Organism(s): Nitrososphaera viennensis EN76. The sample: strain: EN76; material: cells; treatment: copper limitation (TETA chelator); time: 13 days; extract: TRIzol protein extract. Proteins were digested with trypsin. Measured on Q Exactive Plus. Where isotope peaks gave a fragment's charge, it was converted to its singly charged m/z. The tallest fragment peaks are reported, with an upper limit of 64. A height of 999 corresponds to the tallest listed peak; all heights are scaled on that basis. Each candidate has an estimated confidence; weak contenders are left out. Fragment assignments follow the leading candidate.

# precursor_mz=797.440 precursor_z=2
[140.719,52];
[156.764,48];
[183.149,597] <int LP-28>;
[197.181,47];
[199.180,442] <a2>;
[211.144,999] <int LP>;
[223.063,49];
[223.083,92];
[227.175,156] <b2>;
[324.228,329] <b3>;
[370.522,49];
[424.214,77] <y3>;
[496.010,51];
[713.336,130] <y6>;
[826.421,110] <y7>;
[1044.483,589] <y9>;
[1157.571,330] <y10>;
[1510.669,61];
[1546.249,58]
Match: LLPLISMLASMNYK
Confidence in the match: 99%
Modifications: none; Molecular formula: C73H124N16O19S2; Calculated mass: 1592.8670 Da; Share of listed intensity explained: 88%; Bonds covered: 7 of 13; Protein: Carbamoyl phosphate synthase arginine-specific large chain (carB, A0A060HEI9); Location: 897-910; Taxon: Nitrososphaera viennensis; Precursor neutral mass: 1592.865 Da; Stretches of unproven order: S6-M7, A9-M11, N12-K14